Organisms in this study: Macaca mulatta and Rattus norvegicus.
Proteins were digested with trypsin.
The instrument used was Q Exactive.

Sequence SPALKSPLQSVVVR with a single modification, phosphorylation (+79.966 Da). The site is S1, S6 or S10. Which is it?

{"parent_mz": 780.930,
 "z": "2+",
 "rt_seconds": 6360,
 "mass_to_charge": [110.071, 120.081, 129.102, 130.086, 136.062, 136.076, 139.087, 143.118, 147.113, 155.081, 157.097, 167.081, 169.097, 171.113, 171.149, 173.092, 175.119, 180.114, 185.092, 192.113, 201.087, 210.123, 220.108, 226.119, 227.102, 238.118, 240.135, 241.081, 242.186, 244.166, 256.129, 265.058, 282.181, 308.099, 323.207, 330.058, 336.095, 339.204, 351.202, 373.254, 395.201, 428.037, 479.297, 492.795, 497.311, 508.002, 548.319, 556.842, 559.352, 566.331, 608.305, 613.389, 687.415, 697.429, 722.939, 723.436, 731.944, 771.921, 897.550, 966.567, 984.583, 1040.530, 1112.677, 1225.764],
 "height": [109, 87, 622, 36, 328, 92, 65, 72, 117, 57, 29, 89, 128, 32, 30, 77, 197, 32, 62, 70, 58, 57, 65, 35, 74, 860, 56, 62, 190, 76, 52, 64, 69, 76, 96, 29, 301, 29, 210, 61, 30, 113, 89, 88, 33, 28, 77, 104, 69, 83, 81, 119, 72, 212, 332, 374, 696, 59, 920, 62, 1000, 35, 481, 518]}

It is on S1, making the peptide S(ph)PALKSPLQSVVVR. Looking at y9 at 984.583, y10 at 1112.677 and y11 at 1225.764, the match is with S1, not with S6. A fit to y8 at 897.550, y9 at 984.583 and y11 at 1225.764 is obtained with S1 and not with S10.

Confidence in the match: 99%
Fragment matches: int(SP-CO) (157.097); b2-H3PO4 (167.081); int(PA) (169.097); y1 (175.119); int(SP) (185.092); b3-H3PO4 (238.118); int(LK) (242.186); b2 (265.058); int(PAL) (282.181); a3 (308.099); b3 (336.095); int(PLQ) (339.204); b4-H3PO4 (351.202); y3 (373.254); b5-H3PO4 (479.297); y9 2+ (492.795); int(PALKS) (497.311); y10 2+ (556.842); y5 (559.352); b6-H3PO4 (566.331); y11 2+ (613.389); y6 (687.415); y13 2+ (697.429); parent-H3PO4 2+ (731.944); parent-H2O 2+ (771.921); y8 (897.550); y9-H2O (966.567); y9 (984.583); y10 (1112.677); y11 (1225.764)